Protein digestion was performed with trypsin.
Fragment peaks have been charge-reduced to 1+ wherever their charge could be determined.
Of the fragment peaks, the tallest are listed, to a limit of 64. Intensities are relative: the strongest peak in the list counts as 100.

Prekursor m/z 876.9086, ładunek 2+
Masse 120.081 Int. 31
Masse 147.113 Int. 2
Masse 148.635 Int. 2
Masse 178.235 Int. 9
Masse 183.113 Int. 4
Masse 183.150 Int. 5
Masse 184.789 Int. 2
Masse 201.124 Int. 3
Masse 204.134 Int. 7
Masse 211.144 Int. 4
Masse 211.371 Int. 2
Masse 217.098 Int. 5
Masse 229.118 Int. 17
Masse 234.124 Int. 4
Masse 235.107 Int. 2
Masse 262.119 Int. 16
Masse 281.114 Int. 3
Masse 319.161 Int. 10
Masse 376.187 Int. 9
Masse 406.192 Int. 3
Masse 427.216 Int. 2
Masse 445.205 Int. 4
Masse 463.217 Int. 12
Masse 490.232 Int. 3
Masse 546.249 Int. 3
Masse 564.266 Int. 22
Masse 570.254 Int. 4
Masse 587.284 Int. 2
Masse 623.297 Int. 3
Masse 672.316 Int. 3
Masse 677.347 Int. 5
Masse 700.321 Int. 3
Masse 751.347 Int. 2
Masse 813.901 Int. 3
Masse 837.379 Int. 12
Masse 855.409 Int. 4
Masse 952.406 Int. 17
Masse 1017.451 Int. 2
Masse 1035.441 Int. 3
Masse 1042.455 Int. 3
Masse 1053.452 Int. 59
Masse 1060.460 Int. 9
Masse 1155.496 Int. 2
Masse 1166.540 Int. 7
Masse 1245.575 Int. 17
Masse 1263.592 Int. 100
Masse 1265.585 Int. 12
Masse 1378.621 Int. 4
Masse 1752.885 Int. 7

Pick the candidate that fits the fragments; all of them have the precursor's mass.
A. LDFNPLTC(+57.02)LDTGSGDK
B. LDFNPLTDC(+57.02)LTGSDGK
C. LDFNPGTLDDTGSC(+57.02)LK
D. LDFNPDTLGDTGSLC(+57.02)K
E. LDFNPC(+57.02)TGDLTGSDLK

B, which is LDFNPLTDC(+57.02)LTGSDGK.

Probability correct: 99%
Fragment annotation: y12 1263.592; y10 1053.452; immonium F 120.081; y6 564.266; b2 229.118; y9 952.406; y12-H2O 1245.575; internal FN 262.119; y5 463.217; y8 837.379; y3 319.161; b3 376.187; y2 204.134; y11 1166.540; y7 677.347; internal PL-CO 183.150; y5-H2O 445.205; b5-NH3 570.254; internal PL 211.144; internal FN-CO 234.124; b4 490.232; y10-H2O 1035.441; a2 201.124; y4 406.192; y6-H2O 546.249; y12-H2O++ 623.297; b5 587.284; internal PLTD 427.216; y1 147.113